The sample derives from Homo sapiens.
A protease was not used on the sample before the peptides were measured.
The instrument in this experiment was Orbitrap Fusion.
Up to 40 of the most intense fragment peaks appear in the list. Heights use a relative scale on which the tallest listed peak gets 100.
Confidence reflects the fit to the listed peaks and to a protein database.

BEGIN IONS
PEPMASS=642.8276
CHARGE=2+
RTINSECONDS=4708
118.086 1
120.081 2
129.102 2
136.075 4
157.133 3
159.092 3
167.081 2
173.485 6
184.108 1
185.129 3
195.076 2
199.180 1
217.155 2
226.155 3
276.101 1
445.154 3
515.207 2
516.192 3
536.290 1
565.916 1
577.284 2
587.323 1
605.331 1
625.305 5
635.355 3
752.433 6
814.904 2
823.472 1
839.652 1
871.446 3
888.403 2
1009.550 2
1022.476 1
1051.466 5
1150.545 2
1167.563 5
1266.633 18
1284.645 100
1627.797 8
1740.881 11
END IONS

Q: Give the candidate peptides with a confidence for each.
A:
* QM[Oxidation]WAPKFYVV (prob. 99%)

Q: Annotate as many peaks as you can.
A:
mz,ion
1284.645,precursor
752.433,y6
1167.563,b9
1051.466,b8-17
136.075,imm Y
445.154,b3-17
159.092,imm W
516.192,b4-17
120.081,imm F
1009.550,y8
888.403,b7-17
1150.545,b9-17
217.155,y2
515.207,b4-18
276.101,b2
118.086,y1
823.472,y7

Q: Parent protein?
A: Chromodomain-helicase-DNA-binding protein 3 (CHD3, Q12873), residues 805 to 814.

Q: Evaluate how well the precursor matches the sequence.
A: We calculate m/z 642.8259, so the error is +2.6 ppm.

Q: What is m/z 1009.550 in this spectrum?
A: m/z 1009.550 corresponds to y8, i.e. the last 8 residues (WAPKFYVV), charge 1+.